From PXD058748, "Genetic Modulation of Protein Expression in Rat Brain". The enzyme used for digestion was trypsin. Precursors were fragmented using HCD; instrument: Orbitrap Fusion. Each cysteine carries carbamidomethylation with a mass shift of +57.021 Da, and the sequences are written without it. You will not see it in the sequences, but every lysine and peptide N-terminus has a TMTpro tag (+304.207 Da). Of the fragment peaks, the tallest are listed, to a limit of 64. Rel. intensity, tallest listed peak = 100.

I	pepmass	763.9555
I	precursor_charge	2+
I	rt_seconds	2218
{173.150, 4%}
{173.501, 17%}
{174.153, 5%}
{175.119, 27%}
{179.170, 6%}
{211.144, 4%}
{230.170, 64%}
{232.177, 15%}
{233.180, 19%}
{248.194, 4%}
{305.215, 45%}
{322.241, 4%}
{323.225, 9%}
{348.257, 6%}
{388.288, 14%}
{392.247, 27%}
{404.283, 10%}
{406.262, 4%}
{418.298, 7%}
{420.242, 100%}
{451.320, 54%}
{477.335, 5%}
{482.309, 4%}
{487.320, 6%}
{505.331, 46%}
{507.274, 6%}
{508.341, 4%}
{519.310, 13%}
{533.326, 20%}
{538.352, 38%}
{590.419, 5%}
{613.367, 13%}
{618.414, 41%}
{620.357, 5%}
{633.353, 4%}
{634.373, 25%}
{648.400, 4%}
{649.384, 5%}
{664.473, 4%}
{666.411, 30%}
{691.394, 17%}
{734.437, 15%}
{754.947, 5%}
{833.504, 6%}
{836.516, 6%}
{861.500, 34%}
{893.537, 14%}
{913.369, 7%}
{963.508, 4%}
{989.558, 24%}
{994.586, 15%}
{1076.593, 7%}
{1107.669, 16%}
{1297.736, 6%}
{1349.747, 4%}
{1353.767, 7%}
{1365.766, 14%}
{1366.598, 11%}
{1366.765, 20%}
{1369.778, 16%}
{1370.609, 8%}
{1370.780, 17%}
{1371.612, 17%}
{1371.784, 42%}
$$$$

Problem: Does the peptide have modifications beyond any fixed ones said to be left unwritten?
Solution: No, none.

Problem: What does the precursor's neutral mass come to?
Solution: 1525.896 Da, found by subtracting 1.00728 from the m/z and multiplying the difference by 2.

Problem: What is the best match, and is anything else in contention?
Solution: DITGAVQSK - 99%

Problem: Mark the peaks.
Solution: 451.32 (y1), 538.35 (y2), 666.41 (y3), 836.52 (y5), 893.54 (y6), 994.59 (y7), 1107.67 (y8), 420.24 (b1), 533.33 (b2), 634.37 (b3), 691.39 (b4), 861.50 (b6), 989.56 (b7), 1076.59 (b8), 648.40 (y3-18), 649.38 (y3-17), 392.25 (a1), 505.33 (a2), 833.50 (a6), 754.95 (p-18^2), 305.22 (whole tag)

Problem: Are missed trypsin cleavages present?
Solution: No site was missed.